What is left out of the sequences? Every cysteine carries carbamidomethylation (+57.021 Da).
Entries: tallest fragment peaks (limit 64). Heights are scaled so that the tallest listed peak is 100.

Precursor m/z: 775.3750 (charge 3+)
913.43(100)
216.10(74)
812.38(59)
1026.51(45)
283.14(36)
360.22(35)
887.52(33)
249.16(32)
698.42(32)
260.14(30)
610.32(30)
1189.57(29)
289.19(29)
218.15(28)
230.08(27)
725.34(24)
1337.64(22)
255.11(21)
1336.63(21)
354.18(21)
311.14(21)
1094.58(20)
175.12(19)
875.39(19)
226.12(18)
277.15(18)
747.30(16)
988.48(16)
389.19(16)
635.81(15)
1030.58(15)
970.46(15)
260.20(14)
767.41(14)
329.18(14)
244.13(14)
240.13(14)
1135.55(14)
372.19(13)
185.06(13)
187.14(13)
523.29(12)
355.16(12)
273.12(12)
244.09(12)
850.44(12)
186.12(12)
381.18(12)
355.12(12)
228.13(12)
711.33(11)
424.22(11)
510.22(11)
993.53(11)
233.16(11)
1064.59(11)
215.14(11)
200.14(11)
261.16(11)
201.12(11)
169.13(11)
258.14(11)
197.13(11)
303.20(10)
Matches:
1. MKEDQDKIFYLTSDSYAAAK (confidence 0.99)
Modified residues: none
Calculated mass: 2323.1042 Da
Intensity explained: 62%
Bonds covered: 15 of 19
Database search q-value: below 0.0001
Organism: Aliivibrio salmonicida
Neutral mass: 2323.103 Da
Order taken from the database: M1-K2, D4-D6, A19-K20
Marked peaks:
913.43	y(9)
812.38	y(8)
1026.51	y(10)
283.14	int FY-CO
360.22	y(4)
249.16	int YL-CO
260.14	b(2)
610.32	y(6)
1189.57	y(11)
289.19	y(3)
218.15	y(2)
725.34	y(7)
1337.64	y(12) isotope
1336.63	y(12)
311.14	int FY
875.39	b(7)
277.15	int YL
747.30	b(6)
988.48	b(8)
389.19	b(3)
970.46	b(8)-H2O
244.13	int DK
240.13	int KE-H2O
1135.55	b(9)
372.19	int QDK
187.14	int LT-CO
523.29	y(5)
244.09	int DQ
424.22	int IFY
233.16	int IF-CO
215.14	int LT
200.14	y(2)-H2O
261.16	int IF
201.12	y(2)-NH3
258.14	int KE
197.13	int LT-H2O
Likely interfering peptide: SQIQTGSILIESM[Oxidation]K (2+), giving b(2) 216.10, b(3) 329.18, y(3) 381.18, y(4) 510.22, y(9) 993.53, y(10) 1094.58

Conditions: The specimen is from Aliivibrio salmonicida LFI1238. Sample conditions: strain: LFI1238; medium: minimal medium with 1% beta-chitin as sole carbon source; time: mid-exponential phase. The digestion used trypsin. Spectra from Q Exactive, fragmentation method HCD.